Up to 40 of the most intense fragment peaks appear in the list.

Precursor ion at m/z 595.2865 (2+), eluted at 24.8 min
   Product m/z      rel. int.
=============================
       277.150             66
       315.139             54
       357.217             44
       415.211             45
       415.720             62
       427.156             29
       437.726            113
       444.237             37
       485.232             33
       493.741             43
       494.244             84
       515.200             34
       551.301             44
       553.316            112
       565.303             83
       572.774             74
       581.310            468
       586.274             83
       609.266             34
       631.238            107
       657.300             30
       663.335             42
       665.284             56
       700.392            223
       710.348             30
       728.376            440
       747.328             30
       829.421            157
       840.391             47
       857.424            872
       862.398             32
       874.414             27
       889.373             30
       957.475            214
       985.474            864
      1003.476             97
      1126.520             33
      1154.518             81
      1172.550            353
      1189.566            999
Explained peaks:
  609.266 y4
  357.217 b3 +SLR
  581.310 b5 +SH
  728.376 b6 +F
  857.424 b7 +E
  985.474 b8 +Q
  315.139 y2-H2O
  710.348 b6-H2O
  840.391 b7-NH3
  553.316 a5
  700.392 a6
  829.421 a7
  957.475 a8
  586.274 precursor-H2O^2
  1189.566 precursor
Interpretation: SLRSHFEQW
Assignment confidence: 99%
Modified residues: none
Molecular formula: C54H76N16O15
Calculated monoisotopic mass: 1188.5676 Da
Matched intensity: 74%
Stretches of unproven order: S1-R3, S4-H5

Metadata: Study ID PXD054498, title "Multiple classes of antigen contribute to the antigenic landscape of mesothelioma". Organism of origin: Homo sapiens. Digestion enzyme: none used. The instrument used was Bruker Daltonics timsTOF series.